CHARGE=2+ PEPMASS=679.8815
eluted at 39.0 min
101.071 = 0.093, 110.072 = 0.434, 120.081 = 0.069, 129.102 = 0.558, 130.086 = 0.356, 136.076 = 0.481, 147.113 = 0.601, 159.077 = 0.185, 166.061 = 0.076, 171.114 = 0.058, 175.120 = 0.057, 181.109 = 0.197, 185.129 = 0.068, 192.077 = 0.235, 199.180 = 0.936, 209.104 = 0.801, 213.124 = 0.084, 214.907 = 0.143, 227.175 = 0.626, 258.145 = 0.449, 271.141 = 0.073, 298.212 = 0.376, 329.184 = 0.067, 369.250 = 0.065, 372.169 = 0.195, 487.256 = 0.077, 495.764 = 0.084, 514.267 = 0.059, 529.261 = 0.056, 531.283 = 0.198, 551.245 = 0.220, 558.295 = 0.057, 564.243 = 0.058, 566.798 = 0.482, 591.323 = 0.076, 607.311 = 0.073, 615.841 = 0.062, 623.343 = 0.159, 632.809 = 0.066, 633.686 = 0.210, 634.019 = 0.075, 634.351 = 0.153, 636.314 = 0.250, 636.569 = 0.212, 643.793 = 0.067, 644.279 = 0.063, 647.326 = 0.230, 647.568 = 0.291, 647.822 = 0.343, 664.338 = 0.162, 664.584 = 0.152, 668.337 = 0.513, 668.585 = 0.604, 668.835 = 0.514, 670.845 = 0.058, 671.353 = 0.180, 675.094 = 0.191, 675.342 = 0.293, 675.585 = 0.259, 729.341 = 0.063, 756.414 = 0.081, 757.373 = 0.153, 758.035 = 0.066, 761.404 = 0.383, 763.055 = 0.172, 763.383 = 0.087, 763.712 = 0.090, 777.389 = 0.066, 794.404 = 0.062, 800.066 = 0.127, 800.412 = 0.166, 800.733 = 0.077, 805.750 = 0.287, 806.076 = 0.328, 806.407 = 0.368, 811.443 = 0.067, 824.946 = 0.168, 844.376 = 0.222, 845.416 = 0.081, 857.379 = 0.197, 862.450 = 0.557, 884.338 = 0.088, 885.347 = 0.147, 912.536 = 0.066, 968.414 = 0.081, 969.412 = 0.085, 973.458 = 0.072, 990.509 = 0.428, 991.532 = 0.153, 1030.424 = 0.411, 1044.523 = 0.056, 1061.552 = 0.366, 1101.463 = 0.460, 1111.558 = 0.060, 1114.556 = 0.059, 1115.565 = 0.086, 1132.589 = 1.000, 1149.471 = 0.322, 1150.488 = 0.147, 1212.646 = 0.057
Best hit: LIAAQTGTRWNK
ID confidence: 0.99
Next best: none in contention
Modifications: none
Molecular formula: C60H99N19O17
Precursor error: +1.3 ppm
Share of listed intensity explained: 36%
Stretches of unproven order: G7-T8, W10-N11
Annotation: 101.07 is immonium Q, 129.10 is y1-H2O+, 130.09 is y1-NH3+, 147.11 is y1+, 199.18 is a2+, 227.18 is b2+, 271.14 is internal AAQ, 298.21 is b3+, 369.25 is b4+, 487.26 is y8-NH3++, 495.76 is y8++, 531.28 is y9++, 566.80 is y10++, 623.34 is y11++, 756.41 is b8+, 761.40 is y6+, 845.42 is y7-NH3+, 862.45 is y7+, 912.54 is b9+, 990.51 is y8+, 1044.52 is y9-NH3+, 1061.55 is y9+, 1114.56 is y10-H2O+, 1115.57 is y10-NH3+, 1132.59 is y10+, 1212.65 is b11+

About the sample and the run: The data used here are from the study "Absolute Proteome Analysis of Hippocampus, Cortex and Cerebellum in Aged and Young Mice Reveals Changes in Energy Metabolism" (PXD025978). The origin of the sample is Mus musculus. The sample: strain: C57BL/10J; extract: SDS lysate, MED FASP LysC and trypsin digest. Digestion was done with trypsin. Acquisition: HCD on Q Exactive HF.